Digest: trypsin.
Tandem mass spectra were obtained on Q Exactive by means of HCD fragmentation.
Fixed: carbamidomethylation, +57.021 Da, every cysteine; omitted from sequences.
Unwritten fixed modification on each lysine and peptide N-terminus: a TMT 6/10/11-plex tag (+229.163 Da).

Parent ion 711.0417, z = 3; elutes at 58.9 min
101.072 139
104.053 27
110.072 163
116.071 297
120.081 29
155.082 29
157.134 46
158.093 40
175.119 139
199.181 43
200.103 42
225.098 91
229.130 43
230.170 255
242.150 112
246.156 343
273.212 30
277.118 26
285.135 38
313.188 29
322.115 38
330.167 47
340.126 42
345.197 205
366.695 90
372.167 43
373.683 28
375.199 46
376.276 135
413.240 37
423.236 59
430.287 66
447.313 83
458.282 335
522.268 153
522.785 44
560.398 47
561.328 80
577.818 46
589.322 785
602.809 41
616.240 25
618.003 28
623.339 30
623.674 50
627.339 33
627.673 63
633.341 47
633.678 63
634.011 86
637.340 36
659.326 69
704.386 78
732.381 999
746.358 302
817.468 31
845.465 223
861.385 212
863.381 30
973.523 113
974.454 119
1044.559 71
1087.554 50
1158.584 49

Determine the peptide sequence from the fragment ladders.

The precursor at m/z 711.0417 with charge 3+ has a neutral mass of 2130.103 Da.

In the y series, reading runs from the C-terminus and begins at water plus a proton (19.018):
y1 175.119: +156.101 = R
y2 246.156: +71.037 = A
y3 375.199: +129.043 = E
y4 522.268: +147.069 = F
y5 659.326: +137.058 = H
y6 746.358: +87.032 = S
y7 861.385: +115.027 = D
y9 1087.554: +226.169 = possibly L/I + L/I
y10 1158.584: +71.030 = A
Taking the last y ion from MH+ leaves 972.53 = an unresolved gap

The b-ion series, read from the N-terminus, with a start of 1.007 (one proton):
b1 345.197: +344.190 = D with the terminal +229.16
b2 458.282: +113.085 = L/I
b3 589.322: +131.040 = M
b4 732.381: +143.059 = E(+14.02)
b5 845.465: +113.084 = L/I
b6 973.523: +128.058 = Q
b7 1044.559: +71.036 = A

Together the steps give DLME[+14.0157]LQA[gap 226.169]DSHFEAR, with each open stretch written as its mass. L stands for leucine or isoleucine, which have the same mass.

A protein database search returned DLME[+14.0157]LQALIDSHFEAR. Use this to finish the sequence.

226.169 Da is LI, whose residues add up to 226.168.
The whole peptide comes to 2130.098 Da, against 2130.103 measured.

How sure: 90%
Identified fragments: 732.381 = b4, 589.322 = b3, 246.156 = y2, 458.282 = b2, 746.358 = y6, 230.170 = whole tag, 845.465 = b5, 861.385 = y7, 345.197 = b1, 110.072 = immonium H, 522.268 = y4, 101.072 = immonium Q, 175.119 = y1, 973.523 = b6, 242.150 = LQ internal, 225.098 = SH internal, 561.328 = a3, 704.386 = a4, 1044.559 = b7, 659.326 = y5, 430.287 = a2, 1087.554 = y9, 1158.584 = y10, 330.167 = y5^2+, 375.199 = y3, 229.130 = y2-NH3, 372.167 = SHF internal, 340.126 = DSH internal, 200.103 = QA internal, 158.093 = y1-NH3, 285.135 = HF internal, 322.115 = DSH-H2O internal, 413.240 = ALID internal, 817.468 = a5, 313.188 = LQA internal, 120.081 = immonium F, 373.683 = y6^2+, 104.053 = immonium M, 277.118 = FE internal